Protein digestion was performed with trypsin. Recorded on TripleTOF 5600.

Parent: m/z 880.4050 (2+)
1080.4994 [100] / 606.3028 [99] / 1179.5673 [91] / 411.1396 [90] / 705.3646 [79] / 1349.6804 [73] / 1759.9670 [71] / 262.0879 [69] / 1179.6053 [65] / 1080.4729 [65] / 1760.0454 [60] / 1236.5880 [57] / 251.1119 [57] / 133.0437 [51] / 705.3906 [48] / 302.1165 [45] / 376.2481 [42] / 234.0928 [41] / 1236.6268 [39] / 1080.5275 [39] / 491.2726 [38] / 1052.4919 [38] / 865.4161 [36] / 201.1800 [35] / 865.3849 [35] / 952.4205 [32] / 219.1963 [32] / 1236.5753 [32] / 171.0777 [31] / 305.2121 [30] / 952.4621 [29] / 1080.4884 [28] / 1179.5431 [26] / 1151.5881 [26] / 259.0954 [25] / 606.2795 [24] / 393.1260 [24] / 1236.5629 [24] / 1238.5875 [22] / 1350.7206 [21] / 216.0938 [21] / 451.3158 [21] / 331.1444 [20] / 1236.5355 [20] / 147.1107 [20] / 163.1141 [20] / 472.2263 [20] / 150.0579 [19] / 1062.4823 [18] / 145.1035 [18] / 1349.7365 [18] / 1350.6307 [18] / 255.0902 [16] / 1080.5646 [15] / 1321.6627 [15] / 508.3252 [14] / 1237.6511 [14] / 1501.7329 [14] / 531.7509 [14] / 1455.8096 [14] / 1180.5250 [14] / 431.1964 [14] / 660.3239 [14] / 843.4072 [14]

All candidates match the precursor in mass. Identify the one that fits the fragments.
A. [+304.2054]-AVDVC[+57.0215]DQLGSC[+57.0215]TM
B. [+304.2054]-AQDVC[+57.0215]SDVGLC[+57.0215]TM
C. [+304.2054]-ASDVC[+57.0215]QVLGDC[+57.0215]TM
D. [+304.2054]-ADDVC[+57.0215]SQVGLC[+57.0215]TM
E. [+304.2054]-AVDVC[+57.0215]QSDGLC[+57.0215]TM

D, which is [+304.2054]-ADDVC[+57.0215]SQVGLC[+57.0215]TM. Matched b and y ion counts: 4 for A, 7 for B, 4 for C, 12 for D and 6 for E.

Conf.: 0.99
Matched peaks: 133.0437 (C(cam) immonium), 150.0579 (y1+), 305.2121 (whole tag), 331.1444 (int. GLC[+57.0215]), 376.2481 (b1+), 393.1260 (y3-H2O+), 411.1396 (y3+), 491.2726 (b2+), 606.3028 (b3+), 705.3646 (b4+), 865.4161 (b5+), 952.4205 (b6+), 1052.4919 (a7+), 1062.4823 (b7-H2O+), 1080.4884 (b7+), 1179.5673 (b8+), 1236.5880 (b9+), 1321.6627 (a10+), 1349.6804 (b10+)